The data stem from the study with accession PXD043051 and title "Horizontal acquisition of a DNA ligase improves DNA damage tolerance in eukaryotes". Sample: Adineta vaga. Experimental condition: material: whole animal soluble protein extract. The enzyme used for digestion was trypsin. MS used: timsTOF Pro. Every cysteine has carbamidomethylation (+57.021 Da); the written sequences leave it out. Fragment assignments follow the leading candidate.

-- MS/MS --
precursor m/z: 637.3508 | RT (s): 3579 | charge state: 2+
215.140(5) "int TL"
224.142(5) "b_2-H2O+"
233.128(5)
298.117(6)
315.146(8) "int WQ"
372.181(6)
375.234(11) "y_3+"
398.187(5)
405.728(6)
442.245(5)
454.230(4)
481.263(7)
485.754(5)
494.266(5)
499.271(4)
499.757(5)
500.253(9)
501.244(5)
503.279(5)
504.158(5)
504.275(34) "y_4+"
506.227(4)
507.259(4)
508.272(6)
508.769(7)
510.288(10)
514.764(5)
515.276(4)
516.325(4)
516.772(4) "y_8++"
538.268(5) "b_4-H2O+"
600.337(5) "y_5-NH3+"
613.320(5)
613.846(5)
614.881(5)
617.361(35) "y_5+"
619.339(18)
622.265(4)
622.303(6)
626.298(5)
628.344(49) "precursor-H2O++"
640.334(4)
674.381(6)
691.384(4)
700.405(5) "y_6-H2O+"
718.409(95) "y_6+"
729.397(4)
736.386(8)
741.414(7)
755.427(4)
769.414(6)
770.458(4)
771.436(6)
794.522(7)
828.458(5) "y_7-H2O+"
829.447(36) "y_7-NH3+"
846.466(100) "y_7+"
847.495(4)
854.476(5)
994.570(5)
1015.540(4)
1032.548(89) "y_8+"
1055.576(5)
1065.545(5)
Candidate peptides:
* QLWQTLEISR (very strong)
PTMs: none
Chemical formula: C57H92N16O17
Precursor mass error: +3.5 ppm
Share of listed intensity explained: 65%
Bonds covered: 6 of 9
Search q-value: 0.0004
Neutral mass: 1272.687 Da